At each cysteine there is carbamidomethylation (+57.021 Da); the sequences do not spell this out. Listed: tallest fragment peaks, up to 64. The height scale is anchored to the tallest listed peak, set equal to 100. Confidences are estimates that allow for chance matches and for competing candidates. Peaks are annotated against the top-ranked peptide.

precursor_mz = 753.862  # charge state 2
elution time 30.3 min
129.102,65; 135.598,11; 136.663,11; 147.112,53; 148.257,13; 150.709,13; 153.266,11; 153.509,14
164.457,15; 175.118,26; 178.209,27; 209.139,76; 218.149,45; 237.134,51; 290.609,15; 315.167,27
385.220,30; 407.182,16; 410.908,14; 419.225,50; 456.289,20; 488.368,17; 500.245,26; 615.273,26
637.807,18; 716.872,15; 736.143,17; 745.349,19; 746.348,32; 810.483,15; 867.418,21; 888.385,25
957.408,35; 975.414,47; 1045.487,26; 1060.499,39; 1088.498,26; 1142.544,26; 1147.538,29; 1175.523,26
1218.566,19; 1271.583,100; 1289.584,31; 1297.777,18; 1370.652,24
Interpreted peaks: 147.112 y1 +K, 218.149 y2 +A, 419.225 y4 +SN, 385.220 b3 +RLD, 500.245 b4 +D, 615.273 b5 +N[Deamidated], 888.385 b7 +SW, 975.414 b8 +S, 1088.498 b9 +I, 1175.523 b10 +S, 1289.584 b11 +N, 129.102 y1-H2O, 315.167 y3-NH3, 957.408 b8-H2O, 1060.499 a9, 1147.538 a10, 745.349 prec-NH3++
First choice: RLDDN[Deamidated]SWSISNAK
Match probability: 99%
Modifications: deamidation on N5 | Elemental formula: C63H99N19O24 | Share of listed intensity explained: 47% | Backbone bonds with an ion: 9 of 12 | Protein's organism: Flavobacterium johnsoniae | Neutral mass: 1505.709 Da | Order taken from the database: R1-D3, S6-W7

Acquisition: Sample origin: Flavobacterium johnsoniae UW101. Conditions of this sample: strain: UW101; extract: SDS-PAGE gel bands, trypsin digest. Proteins were subjected to digestion with trypsin. Acquisition instrument: Orbitrap Fusion Lumos.